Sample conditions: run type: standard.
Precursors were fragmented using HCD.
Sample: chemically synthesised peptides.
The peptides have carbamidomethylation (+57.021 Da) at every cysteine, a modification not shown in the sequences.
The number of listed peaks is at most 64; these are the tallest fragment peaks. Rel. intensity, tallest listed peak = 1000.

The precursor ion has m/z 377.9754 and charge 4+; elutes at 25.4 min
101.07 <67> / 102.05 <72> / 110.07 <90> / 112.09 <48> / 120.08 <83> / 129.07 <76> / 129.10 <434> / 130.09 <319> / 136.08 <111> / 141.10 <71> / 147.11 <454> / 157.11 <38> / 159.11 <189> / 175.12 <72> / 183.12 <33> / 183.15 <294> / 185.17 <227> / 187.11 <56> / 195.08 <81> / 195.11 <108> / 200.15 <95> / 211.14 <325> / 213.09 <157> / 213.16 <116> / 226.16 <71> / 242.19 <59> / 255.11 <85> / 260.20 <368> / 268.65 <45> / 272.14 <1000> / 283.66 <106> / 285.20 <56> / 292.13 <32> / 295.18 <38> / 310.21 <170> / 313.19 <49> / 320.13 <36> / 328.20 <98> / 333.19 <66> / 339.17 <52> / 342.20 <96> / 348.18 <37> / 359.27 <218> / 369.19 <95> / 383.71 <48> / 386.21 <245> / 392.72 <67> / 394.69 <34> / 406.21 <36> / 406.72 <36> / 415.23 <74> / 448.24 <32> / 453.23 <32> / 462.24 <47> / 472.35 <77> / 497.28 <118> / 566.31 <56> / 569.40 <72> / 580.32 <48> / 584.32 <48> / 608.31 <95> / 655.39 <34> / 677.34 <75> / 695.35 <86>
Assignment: RDPKSVEQPIVLK
Confidence: 99%
Next best: none in contention
PTMs: none; Formula: C67H117N19O20; Error: +0.2 ppm; Residues whose order the peaks leave open: R1-D2
Ion assignments: 147.11 = y1 +K; 260.20 = y2 +L; 359.27 = y3 +V; 472.35 = y4 +I; 569.40 = y5 +P; 285.20 = y5 2+; 272.14 = b2 +RD; 369.19 = b3 +P; 497.28 = b4 +K; 584.32 = b5 +S; 342.20 = b6 2+ +V; 406.72 = b7 2+ +E; 129.10 = y1-H2O; 130.09 = y1-NH3; 242.19 = y2-H2O; 255.11 = b2-NH3; 566.31 = b5-H2O; 283.66 = b5-H2O 2+; 333.19 = b6-H2O 2+; 462.24 = b8-NH3 2+; 159.11 = internal SV-CO; 183.15 = internal PI-CO; 185.17 = internal IV-CO; 187.11 = internal SV; 211.14 = internal PI; 213.09 = internal DP; 213.16 = internal IV; 226.16 = internal PK; 295.18 = internal PKS-H2O; 310.21 = internal PIV; 313.19 = internal PKS; 101.07 = imm Q; 102.05 = imm E; 112.09 = imm R-NH3